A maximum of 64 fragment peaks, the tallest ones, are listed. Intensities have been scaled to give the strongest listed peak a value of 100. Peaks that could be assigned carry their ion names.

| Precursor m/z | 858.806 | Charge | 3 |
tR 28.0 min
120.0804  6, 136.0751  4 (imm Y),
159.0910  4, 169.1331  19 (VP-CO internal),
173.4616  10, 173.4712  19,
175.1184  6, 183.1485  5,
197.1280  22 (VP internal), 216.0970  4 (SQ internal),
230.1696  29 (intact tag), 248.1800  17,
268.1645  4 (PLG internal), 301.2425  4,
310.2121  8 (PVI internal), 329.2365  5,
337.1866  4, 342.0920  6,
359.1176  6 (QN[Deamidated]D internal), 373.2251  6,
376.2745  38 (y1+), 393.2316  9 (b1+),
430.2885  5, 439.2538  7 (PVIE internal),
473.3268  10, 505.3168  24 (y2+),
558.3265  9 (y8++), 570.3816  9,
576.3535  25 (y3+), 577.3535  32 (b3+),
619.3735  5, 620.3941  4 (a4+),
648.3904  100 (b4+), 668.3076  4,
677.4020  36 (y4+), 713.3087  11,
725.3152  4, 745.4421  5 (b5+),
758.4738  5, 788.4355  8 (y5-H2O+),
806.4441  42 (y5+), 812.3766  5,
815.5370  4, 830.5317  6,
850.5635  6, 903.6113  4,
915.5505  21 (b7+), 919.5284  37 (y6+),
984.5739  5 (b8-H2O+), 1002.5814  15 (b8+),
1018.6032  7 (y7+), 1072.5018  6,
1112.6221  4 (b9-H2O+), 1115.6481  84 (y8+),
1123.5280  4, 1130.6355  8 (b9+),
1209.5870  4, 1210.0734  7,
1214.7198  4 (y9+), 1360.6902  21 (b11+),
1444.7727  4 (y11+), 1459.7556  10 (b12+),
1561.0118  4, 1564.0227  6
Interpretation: [TMT6plex]-YIAAPLGSQN[Deamidated]DVPVIETAEK[TMT6plex], probability 95%
PTMs: a TMT 6/10/11-plex tag on the N-terminus, deamidation on N10 and a TMT 6/10/11-plex tag on K20
Intensity explained: 76%
Backbone bonds with an ion: 16 of 19
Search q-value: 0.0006
Species: Chaetomium thermophilum
Observed mass: 2573.396 Da

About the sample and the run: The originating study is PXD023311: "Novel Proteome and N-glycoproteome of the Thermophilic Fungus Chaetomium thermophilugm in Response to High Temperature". Taxon: Thermochaetoides thermophila. Experimental condition: strain: CGMCC 3.17990; material: mycelium; medium: CCM medium; time: 3 days growth; temperature: 30, 50 and 55 °C mixed in one TMT set; fraction: 11. The proteins were cleaved with trypsin. Instrument: Q Exactive Plus (fragmentation by HCD).